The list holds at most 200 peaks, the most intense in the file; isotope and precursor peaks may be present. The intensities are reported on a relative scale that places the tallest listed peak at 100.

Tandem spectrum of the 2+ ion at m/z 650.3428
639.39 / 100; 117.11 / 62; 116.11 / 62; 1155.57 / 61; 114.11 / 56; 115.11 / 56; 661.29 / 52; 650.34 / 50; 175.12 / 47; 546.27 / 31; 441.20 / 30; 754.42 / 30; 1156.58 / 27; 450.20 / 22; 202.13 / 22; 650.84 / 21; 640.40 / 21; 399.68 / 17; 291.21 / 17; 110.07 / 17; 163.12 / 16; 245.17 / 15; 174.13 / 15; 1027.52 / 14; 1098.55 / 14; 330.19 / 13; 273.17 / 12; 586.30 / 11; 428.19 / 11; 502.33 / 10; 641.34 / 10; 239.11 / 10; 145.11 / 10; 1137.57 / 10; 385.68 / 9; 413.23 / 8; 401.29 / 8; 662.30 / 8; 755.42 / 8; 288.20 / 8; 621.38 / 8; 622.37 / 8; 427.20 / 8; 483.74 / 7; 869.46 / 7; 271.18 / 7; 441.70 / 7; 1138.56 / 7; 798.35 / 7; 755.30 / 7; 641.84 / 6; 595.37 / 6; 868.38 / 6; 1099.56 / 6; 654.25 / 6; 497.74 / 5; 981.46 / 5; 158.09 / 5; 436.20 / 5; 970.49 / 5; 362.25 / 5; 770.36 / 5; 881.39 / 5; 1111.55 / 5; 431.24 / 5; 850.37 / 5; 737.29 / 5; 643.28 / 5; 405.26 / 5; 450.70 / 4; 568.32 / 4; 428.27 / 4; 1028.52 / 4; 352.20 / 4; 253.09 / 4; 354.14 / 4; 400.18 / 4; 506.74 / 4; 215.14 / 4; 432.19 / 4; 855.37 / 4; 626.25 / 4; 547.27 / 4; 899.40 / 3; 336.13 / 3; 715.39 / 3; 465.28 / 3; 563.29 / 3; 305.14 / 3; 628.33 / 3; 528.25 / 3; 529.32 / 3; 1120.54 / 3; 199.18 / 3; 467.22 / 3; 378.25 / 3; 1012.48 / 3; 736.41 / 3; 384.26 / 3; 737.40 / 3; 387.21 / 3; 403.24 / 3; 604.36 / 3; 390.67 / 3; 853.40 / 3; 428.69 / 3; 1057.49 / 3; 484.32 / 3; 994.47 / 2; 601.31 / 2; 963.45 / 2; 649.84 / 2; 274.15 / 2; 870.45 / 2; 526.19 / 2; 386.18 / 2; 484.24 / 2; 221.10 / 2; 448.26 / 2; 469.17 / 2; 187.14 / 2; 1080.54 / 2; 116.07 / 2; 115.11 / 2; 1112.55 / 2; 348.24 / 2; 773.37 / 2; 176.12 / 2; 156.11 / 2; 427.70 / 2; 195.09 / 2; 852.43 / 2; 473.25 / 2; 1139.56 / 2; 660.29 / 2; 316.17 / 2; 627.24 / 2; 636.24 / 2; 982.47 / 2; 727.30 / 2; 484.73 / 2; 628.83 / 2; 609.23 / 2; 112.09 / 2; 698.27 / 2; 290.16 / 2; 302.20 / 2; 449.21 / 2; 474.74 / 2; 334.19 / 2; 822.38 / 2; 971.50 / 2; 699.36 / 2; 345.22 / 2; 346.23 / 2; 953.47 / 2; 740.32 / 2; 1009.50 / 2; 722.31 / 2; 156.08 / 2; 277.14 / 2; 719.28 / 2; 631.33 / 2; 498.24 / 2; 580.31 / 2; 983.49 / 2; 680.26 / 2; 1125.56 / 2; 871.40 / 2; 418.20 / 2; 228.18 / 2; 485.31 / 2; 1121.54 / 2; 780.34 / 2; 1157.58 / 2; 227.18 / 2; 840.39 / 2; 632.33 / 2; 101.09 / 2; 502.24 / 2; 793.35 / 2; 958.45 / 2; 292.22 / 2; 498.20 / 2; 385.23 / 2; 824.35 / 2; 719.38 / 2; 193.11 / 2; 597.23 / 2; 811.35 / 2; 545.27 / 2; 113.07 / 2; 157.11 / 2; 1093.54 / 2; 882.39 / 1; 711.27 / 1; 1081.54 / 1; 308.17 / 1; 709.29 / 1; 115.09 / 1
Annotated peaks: 175.12 -> y1, 288.20 -> y2, 401.29 -> y3, 502.33 -> y4, 639.39 -> y5, 754.42 -> y6, 869.46 -> y7, 970.49 -> y8, 1027.52 -> y9, 1098.55 -> y10, 202.13 -> b1, 273.17 -> b2, 330.19 -> b3, 431.24 -> b4, 546.27 -> b5, 661.29 -> b6, 798.35 -> b7, 399.68 -> b7++, 899.40 -> b8, 450.20 -> b8++, 1012.48 -> b9, 506.74 -> b9++, 1125.56 -> b10, 563.29 -> b10++, 157.11 -> y1-H2O, 158.09 -> y1-NH3, 271.18 -> y2-NH3, 384.26 -> y3-NH3, 484.32 -> y4-H2O, 485.31 -> y4-NH3, 621.38 -> y5-H2O, 622.37 -> y5-NH3, 736.41 -> y6-H2O, 737.40 -> y6-NH3, 852.43 -> y7-NH3, 953.47 -> y8-NH3, 1009.50 -> y9-H2O, 1080.54 -> y10-H2O, 413.23 -> b4-H2O, 528.25 -> b5-H2O, 643.28 -> b6-H2O, 780.34 -> b7-H2O, 390.67 -> b7-H2O++, 881.39 -> b8-H2O, 441.20 -> b8-H2O++, 994.47 -> b9-H2O, 497.74 -> b9-H2O++, 174.13 -> a1, 245.17 -> a2, 302.20 -> a3, 403.24 -> a4, 770.36 -> a7, 871.40 -> a8, 641.34 -> prec-H2O++, 650.34 -> prec++, 187.14 -> int. TL-CO, 199.18 -> int. LI-CO, 215.14 -> int. TL, 221.10 -> int. HT-H2O, 227.18 -> int. LI, 239.11 -> int. HT, 253.09 -> int. DH, 334.19 -> int. HTL-H2O, 336.13 -> int. DHT-H2O, 352.20 -> int. HTL, 354.14 -> int. DHT, 465.28 -> int. HTLI, 467.22 -> int. DHTL, 469.17 -> int. TDDH, 110.07 -> imm. H, 112.09 -> imm. R-NH3, 145.11 -> tag ion, 114.11 -> reporter ion, 115.11 -> reporter ion, 115.11 -> reporter ion, 116.11 -> reporter ion, 117.11 -> reporter ion, 176.12 -> y1 M+1, 400.18 -> b7++ M+1, 441.70 -> b8-H2O++ M+1, 450.70 -> b8++ M+1, 498.24 -> b9-H2O++ M+1, 547.27 -> b5 M+1, 640.40 -> y5 M+1, 641.84 -> prec-H2O++ M+1, 650.84 -> prec++ M+1, 662.30 -> b6 M+1, 755.42 -> y6 M+1, 882.39 -> b8-H2O M+1, 971.50 -> y8 M+1, 1028.52 -> y9 M+1, 1081.54 -> y10-H2O M+1, 1099.56 -> y10 M+1
Peptide call: [+144.1021]-GAGTDDHTLIR
Assignment confidence: very high, 99%
Elemental formula: C51[13C]3H90N17[15N]O19; Calculated monoisotopic mass: 1298.6701 Da; Matched intensity: 72%; Bonds covered: 10 of 10; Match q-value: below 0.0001; Protein match: Annexin A5 (Anxa5, P48036); Species: Mus musculus; Order not shown by the fragments: none

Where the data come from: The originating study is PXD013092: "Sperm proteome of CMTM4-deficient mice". The sample was prepared from Mus musculus. Experimental condition: material: sperm; itraq mix: Cmtm4 knockout and wild type. Cleaved with trypsin. Instrument | Q Exactive.